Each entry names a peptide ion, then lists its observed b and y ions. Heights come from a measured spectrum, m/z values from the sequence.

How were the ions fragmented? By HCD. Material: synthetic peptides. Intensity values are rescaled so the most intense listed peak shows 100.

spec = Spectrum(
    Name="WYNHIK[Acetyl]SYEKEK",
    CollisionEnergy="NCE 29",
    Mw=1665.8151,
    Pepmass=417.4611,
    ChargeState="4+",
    peaks=[(147.11, 59, "y1"), (202.63, 6, "y3++"), (276.16, 52, "y2"), (295.49, 5, "b6+++"), (348.68, 12, "y5++"), (356.20, 4, "y8+++"), (392.20, 16, "y6++"), (401.88, 26, "y9+++"), (404.25, 71, "y3"), (439.90, 29, "y10+++"), (442.72, 3, "b6++"), (477.25, 73, "y7++"), (494.25, 100, "y11+++"), (507.58, 8, "b11+++"), (533.29, 80, "y4"), (533.79, 45, "y8++"), (602.32, 80, "y9++"), (659.34, 68, "y10++"), (696.36, 48, "y5"), (714.34, 21, "b5"), (783.39, 92, "y6"), (953.49, 37, "y7"), (1066.58, 12, "y8")]
)

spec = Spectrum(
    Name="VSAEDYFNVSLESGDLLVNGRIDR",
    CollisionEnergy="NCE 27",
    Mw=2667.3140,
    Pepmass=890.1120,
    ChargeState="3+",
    peaks=[(175.12, 31, "y1"), (187.11, 25, "b2"), (258.14, 8, "b3"), (387.19, 12, "b4"), (415.24, 8, "y7++"), (502.21, 19, "b5"), (528.32, 8, "y9++"), (616.35, 19, "y5"), (657.86, 17, "y12++"), (665.28, 10, "b6"), (722.38, 15, "y13++"), (778.92, 8, "y14++"), (822.44, 100, "y15++"), (871.97, 42, "y16++"), (928.99, 67, "y17++"), (1002.53, 69, "y18++"), (1025.46, 10, "b9"), (1055.63, 10, "y9"), (1084.06, 46, "y19++"), (1133.55, 17, "b21++"), (1141.57, 46, "y20++"), (1206.10, 19, "y21++"), (1241.61, 31, "y22++"), (1285.13, 19, "y23++")]
)

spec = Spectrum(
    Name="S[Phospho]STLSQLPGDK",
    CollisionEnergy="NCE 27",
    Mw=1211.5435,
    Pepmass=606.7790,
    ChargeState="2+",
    peaks=[(147.11, 8, "y1"), (255.04, 5, "b2"), (262.14, 3, "y2"), (319.16, 7, "y3"), (329.18, 3, "y6++"), (356.09, 14, "b3"), (416.21, 100, "y4"), (469.17, 2, "b4"), (479.76, 1, "y9++"), (529.30, 19, "y5"), (556.20, 1, "b5"), (657.36, 15, "y6"), (744.39, 84, "y7"), (797.34, 3, "b7"), (857.47, 31, "y8"), (958.52, 6, "y9")]
)

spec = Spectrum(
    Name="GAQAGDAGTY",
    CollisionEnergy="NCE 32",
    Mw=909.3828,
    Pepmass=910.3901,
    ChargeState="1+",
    peaks=[(129.07, 29, "b2"), (182.08, 17, "y1"), (257.12, 100, "b3"), (328.16, 41, "b4"), (385.18, 15, "b5"), (500.21, 29, "b6"), (526.21, 10, "y5"), (571.25, 27, "b7"), (583.24, 19, "y6"), (628.27, 13, "b8"), (654.27, 12, "y7"), (729.32, 16, "b9")]
)

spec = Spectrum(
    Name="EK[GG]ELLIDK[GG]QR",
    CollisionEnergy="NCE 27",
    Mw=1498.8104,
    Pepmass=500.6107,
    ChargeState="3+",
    peaks=[(175.12, 2, "y1"), (303.18, 5, "y2"), (330.67, 3, "y4++"), (372.19, 1, "b2"), (387.22, 6, "y5++"), (500.30, 100, "y7++"), (545.32, 7, "y3"), (614.31, 4, "b4"), (660.34, 32, "y4"), (727.40, 10, "b5"), (773.43, 13, "y5"), (886.51, 1, "y6")]
)